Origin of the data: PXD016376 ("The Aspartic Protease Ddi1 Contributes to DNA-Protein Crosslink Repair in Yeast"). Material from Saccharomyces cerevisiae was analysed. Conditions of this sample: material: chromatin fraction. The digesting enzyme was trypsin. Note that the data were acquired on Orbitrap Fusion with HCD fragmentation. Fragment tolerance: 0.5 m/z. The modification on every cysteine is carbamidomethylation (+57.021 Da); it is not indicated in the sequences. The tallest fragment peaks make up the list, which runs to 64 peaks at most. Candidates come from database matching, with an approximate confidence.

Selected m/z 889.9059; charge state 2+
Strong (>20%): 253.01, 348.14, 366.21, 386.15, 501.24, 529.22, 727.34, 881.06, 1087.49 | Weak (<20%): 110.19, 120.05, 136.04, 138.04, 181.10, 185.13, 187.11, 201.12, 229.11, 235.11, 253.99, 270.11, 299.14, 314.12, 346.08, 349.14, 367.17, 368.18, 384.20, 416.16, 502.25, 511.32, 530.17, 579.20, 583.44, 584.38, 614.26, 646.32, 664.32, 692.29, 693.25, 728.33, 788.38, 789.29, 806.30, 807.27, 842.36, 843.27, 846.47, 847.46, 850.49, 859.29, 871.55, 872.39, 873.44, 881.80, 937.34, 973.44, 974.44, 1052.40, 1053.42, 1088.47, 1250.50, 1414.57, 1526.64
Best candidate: HDLYYNMDILDSNR(+10) (confidence 99%)
Calculated mass: 1777.7969 Da
Mass error: +0.2 ppm
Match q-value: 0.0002
Neutral mass: 1777.797 Da
Peaks accounted for: 136.04: Y immonium, 185.13: y1, 235.11: b2-H2O, 253.01: b2, 299.14: y2, 348.14: b3-H2O, 366.21: b3, 367.17: b3 iso1, 386.15: y3, 501.24: y4, 502.25: y4 iso1, 511.32: b4-H2O, 529.22: b4, 530.17: b4 iso1, 614.26: y5, 664.32: a5, 692.29: b5, 693.25: b5 iso1, 727.34: y6, 728.33: y6 iso1, 788.38: b6-H2O, 789.29: b6-NH3, 806.30: b6, 807.27: b6 iso1, 842.36: y7, 843.27: y7 iso1, 881.06: prec-H2O^2+, 881.80: prec-NH3^2+, 937.34: b7, 973.44: y8, 974.44: y8 iso1, 1052.40: b8, 1053.42: b8 iso1, 1087.49: y9, 1088.47: y9 iso1, 1526.64: y12